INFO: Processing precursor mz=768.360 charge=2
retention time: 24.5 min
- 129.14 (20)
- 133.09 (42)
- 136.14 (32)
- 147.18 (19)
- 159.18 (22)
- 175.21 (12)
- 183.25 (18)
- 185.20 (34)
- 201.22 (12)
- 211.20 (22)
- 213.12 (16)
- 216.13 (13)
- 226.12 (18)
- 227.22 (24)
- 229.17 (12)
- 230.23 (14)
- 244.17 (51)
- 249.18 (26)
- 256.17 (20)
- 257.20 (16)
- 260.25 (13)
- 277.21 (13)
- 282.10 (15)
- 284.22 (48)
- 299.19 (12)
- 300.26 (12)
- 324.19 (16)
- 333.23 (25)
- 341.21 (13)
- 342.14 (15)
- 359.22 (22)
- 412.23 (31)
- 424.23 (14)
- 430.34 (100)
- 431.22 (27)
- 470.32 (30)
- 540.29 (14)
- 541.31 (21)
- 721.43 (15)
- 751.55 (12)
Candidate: DQDSQQIYQPWK (confidence 0.99)
Theoretical neutral mass: 1534.7052 Da; Share of listed intensity explained: 53%; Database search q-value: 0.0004; Precursor neutral mass: 1534.705 Da; Termini: one end was not made by the enzyme
Peak annotations:
430.34 → y(3)
244.17 → b(2)
136.14 → imm Y
412.23 → y(3)-H2O
431.22 → y(3) isotope
333.23 → y(2)
227.22 → b(2)-NH3
359.22 → b(3)
159.18 → imm W
541.31 → y(4)-NH3
129.14 → y(1)-H2O
147.18 → y(1)
226.12 → b(2)-H2O
342.14 → b(3)-NH3
721.43 → y(5)
540.29 → y(4)-H2O
216.13 → a(2)
341.21 → b(3)-H2O

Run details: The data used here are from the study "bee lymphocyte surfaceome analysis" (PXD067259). This one is from Apis mellifera. Sample details: material: hemocytes; extract: cell-surface tryptic shaving peptides. enzyme=trypsin. Which instrument and fragmentation? Orbitrap Exploris 240 and HCD. The fragment scans are low resolution (about ±0.5 m/z).